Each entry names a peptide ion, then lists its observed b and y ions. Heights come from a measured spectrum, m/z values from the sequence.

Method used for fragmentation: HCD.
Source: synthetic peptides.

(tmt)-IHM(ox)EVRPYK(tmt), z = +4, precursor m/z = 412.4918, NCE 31
240.660[280] b2²⁺
314.178[30] b3²⁺
318.700[40] y3²⁺
337.858[10] b6³⁺
343.254[390] b1
376.276[140] y1
378.699[20] b4²⁺
396.750[999] y4²⁺
435.571[20] y8³⁺
446.284[330] y5²⁺
480.313[220] b2
510.806[370] y6²⁺
539.339[50] y2
584.323[120] y7²⁺
636.392[110] y3

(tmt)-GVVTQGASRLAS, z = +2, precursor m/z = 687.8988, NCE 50
106.050[30] y1
177.087[60] y2
287.192[879] b1
386.260[999] b2
446.272[70] y4
485.328[739] b3
533.304[30] y5
543.317[50] b9²⁺
586.376[340] b4
661.363[40] y7
714.435[160] b5
771.456[310] b6
789.421[30] y8
842.493[70] b7
890.469[50] y9
929.525[40] b8
989.537[30] y10

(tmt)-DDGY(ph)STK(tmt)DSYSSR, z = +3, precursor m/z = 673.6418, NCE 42
175.119[579] y1
262.151[150] y2
345.197[400] b1
349.183[170] y3
460.224[729] b2
512.246[120] y4
517.246[240] b3
536.285[70] y7²⁺
586.809[50] y8²⁺
599.278[999] y5
630.325[60] y9²⁺
653.310[100] b7²⁺
710.824[270] b8²⁺
714.305[140] y6
754.340[70] b9²⁺
760.275[100] b4
780.351[170] y11²⁺
837.864[80] y12²⁺
847.307[40] b5
922.903[110] b12²⁺
948.355[30] b6

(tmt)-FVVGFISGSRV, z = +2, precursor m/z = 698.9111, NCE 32
377.239[999] b1
418.241[80] y4
476.307[889] b2
505.273[140] y5
575.375[579] b3
618.357[140] y6
632.397[370] b4
640.372[579] b10²⁺
765.425[120] y7
779.465[649] b5
822.447[649] y8
892.549[370] b6
921.515[719] y9
979.581[230] b7
1020.584[619] y10
1036.603[90] b8
1123.635[60] b9

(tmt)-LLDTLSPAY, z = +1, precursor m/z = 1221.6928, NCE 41
182.081[10] y1
253.118[10] y2
343.254[400] b1
350.171[20] y3
456.338[160] b2
571.365[999] b3
672.413[280] b4
785.497[50] b5
872.529[20] b6